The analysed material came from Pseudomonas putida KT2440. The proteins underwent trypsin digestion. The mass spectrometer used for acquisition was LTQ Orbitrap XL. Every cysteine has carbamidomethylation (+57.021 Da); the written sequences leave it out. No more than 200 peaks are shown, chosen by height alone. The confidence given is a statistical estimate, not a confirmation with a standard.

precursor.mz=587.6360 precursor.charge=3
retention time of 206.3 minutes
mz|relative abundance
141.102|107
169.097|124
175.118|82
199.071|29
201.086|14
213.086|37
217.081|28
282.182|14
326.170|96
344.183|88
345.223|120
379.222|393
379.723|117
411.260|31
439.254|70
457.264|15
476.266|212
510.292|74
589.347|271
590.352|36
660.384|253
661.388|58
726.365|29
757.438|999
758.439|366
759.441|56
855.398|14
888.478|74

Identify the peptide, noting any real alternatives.
ETIIAESEMPALMGLR 99%

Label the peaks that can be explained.
141.10 -> internal-PA-CO; 169.10 -> internal-PA; 175.12 -> y1; 199.07 -> internal-ES-H2O; 201.09 -> internal-AE; 213.09 -> b2-H2O; 217.08 -> internal-ES; 282.18 -> internal-PAL; 326.17 -> b3-H2O; 344.18 -> b3; 345.22 -> y3; 379.22 -> y7++; 379.72 -> y7++ 13C; 439.25 -> b4-H2O; 457.26 -> b4; 476.27 -> y4; 510.29 -> b5-H2O; 589.35 -> y5; 590.35 -> y5 13C; 660.38 -> y6; 661.39 -> y6 13C; 726.37 -> b7-H2O; 757.44 -> y7; 758.44 -> y7 13C; 759.44 -> y7 13C2; 888.48 -> y8

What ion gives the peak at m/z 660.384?
At m/z 660.384 the ion is y6, which denotes the last 6 residues (ALMGLR), charge 1+.